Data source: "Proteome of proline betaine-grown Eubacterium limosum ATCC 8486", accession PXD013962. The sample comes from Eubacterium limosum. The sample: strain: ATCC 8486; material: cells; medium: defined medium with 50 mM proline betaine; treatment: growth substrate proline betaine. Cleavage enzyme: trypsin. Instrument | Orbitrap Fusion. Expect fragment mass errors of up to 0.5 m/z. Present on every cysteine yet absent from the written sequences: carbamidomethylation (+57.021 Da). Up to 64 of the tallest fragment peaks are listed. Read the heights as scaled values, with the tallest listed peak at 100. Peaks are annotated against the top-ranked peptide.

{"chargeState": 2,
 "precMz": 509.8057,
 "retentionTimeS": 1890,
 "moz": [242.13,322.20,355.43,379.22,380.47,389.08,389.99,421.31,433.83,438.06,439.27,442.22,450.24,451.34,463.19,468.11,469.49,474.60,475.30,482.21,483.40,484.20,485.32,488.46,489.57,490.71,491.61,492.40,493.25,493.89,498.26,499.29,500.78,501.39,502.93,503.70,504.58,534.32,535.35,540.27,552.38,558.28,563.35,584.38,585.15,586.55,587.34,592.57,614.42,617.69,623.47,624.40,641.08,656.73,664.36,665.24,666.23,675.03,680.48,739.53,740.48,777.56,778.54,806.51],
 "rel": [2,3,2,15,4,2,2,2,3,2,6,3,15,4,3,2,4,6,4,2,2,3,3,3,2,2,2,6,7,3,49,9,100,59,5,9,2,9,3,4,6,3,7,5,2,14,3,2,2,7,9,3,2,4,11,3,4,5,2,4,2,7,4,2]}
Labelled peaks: 322.20: y2 +FR, 379.22: y3 +G, 450.24: y4 +A, 563.35: y5 +L, 664.36: y6 +T, 777.56: y7 +L, 242.13: b2 +QL, 439.27: b4-NH3, 552.38: b5-NH3, 623.47: b6-NH3, 680.48: b7-NH3, 500.78: precursor-H2O++, 451.34: y4 13C, 624.40: b6-NH3 13C, 665.24: y6 13C, 778.54: y7 13C
Leading candidate: QLLTLAGFR
Confidence: 0.99
Could also be: none
Calculated monoisotopic mass: 1017.5971 Da
Share of listed intensity explained: 41%
Bonds covered: 6 of 8
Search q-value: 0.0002